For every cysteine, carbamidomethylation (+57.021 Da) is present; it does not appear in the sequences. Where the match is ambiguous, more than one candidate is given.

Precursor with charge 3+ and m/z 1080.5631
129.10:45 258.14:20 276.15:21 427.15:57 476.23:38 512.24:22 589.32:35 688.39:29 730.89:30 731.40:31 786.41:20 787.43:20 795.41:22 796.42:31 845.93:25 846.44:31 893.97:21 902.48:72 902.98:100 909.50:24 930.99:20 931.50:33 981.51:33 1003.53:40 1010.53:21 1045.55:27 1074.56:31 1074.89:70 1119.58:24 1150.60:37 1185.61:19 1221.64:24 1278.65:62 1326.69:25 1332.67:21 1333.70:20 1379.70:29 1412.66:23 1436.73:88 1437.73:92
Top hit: [-17.0265]-QAEDIKKIFEFKETLGTGAFSEVVLAEEK
Confidence: near certain, 99%
Could also be: none found
Elemental formula: C148H231N33O48
Calculated monoisotopic mass: 3238.6649 Da
Matched intensity: 86%
Bond coverage: 17 of 28
Protein match: Calcium/calmodulin-dependent protein kinase type 1D (CAMK1D, Q8IU85)
Residues: 15-43
Organism: Homo sapiens
Precursor neutral mass: 3238.667 Da
Order not shown by the fragments: Q1-D4, I5-K7, F9-E10, F11-K12, S21-V23, A26-E27, E28-K29
Identified fragments: 129.10: y1-H2O+; 258.14: y2-H2O+; 276.15: y2+; 427.15: b4+; 476.23: y4+; 589.32: y5+; 688.39: y6+; 730.89: b12++; 731.40: b12++ 13C; 786.41: b13-H2O++; 795.41: b13++; 796.42: b7+; 845.93: b14++; 846.44: b14++ 13C; 902.48: b15++; 902.98: b15++ 13C; 909.50: b8+; 930.99: b16++; 931.50: b16++ 13C; 981.51: b17++; 1003.53: y9+; 1045.55: b19++; 1074.56: parent-H2O+++; 1074.89: parent-NH3+++; 1150.60: y10+; 1185.61: b10+; 1221.64: y11+; 1278.65: y12+; 1379.70: y13+; 1436.73: y14+; 1437.73: y14+ 13C

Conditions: The sample is from Homo sapiens. Digestion enzyme: trypsin. Ion dissociation was performed by HCD.